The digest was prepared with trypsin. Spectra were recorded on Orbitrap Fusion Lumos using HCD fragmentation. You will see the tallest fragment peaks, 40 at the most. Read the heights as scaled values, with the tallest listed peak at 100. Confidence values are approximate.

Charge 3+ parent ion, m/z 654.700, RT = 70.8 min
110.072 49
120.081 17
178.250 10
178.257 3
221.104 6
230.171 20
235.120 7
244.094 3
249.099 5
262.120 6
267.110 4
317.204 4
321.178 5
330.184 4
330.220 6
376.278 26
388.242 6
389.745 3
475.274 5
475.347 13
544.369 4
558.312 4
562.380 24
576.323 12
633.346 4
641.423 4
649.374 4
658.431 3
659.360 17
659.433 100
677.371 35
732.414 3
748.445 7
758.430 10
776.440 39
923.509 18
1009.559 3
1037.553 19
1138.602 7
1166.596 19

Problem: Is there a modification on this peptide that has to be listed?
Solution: Yes, a TMT 6/10/11-plex tag on the N-terminus and a TMT 6/10/11-plex tag on K14.

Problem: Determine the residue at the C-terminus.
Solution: That is lysine (K).

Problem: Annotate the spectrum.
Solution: 376.278: y1, 475.347: y2, 562.380: y3, 659.433: y4, 330.220: y4++, 317.204: b1, 388.242: b2, 475.274: b3, 576.323: b4, 677.371: b5, 776.440: b6, 923.509: b7, 1037.553: b8, 1166.596: b9, 544.369: y3-H2O, 641.423: y4-H2O, 389.745: y5-H2O++, 558.312: b4-H2O, 659.360: b5-H2O, 758.430: b6-H2O, 649.374: a5, 748.445: a6, 1009.559: a8, 1138.602: a9, 235.120: internal-HP, 244.094: internal-NE, 249.099: internal-EH-H2O, 262.120: internal-FN, 267.110: internal-EH, 110.072: imm. H, 120.081: imm. F, 230.171: intact tag

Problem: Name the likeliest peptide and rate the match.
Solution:
  [+229.1629]-SASTTVFNEHPSVK[+229.1629] [0.99]

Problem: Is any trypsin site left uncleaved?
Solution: No.

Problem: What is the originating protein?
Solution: LPXTG-motif cell wall anchor domain protein (Dhaf_4303, B8FUN8), residues 1931 to 1944.